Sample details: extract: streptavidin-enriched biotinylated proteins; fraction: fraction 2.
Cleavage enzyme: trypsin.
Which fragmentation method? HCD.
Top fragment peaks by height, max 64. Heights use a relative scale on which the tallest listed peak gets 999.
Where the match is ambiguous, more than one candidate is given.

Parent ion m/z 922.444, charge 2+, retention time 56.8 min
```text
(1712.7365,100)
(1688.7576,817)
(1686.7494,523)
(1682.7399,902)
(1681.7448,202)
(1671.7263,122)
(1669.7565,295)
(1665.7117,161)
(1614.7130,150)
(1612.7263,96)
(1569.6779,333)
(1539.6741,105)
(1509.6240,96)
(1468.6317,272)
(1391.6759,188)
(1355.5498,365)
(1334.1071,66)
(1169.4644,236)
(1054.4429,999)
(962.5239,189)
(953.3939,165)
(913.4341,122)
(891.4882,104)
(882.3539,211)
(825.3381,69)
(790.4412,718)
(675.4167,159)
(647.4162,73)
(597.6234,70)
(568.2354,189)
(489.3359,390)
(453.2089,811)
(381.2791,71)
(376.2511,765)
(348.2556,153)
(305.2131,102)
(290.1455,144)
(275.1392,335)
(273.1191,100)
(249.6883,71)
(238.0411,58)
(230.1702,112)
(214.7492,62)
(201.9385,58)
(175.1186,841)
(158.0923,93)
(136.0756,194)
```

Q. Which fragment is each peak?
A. y1 +R = 175.12, y2 +D = 290.15, y3 +Y = 453.21, y4 +D = 568.24, y6 +QE = 825.34, y7 +G = 882.35, y8 +A = 953.39, y9 +T = 1054.44, y10 +D = 1169.46, y11 +W = 1355.55, y12 +L = 1468.63, b1 +(+304.21)-A = 376.25, b2 +L = 489.34, b3 +W = 675.42, b4 +D = 790.44, b5 +T = 891.49, b6 +A = 962.52, b10 = 1391.68, b12 +YD = 1669.76, y1-NH3 = 158.09, y2-NH3 = 273.12, a1 = 348.26, a3 = 647.42, precursor-H2O 2+ = 913.43, imm. Y = 136.08, intact tag = 305.21

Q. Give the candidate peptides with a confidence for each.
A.
1. (+304.21)-ALWDTAGQEDYDR	99%

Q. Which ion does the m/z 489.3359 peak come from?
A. Identity of m/z 489.3359: b2 - the first 2 residues (AL), charge 1+.

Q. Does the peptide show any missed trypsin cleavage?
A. No.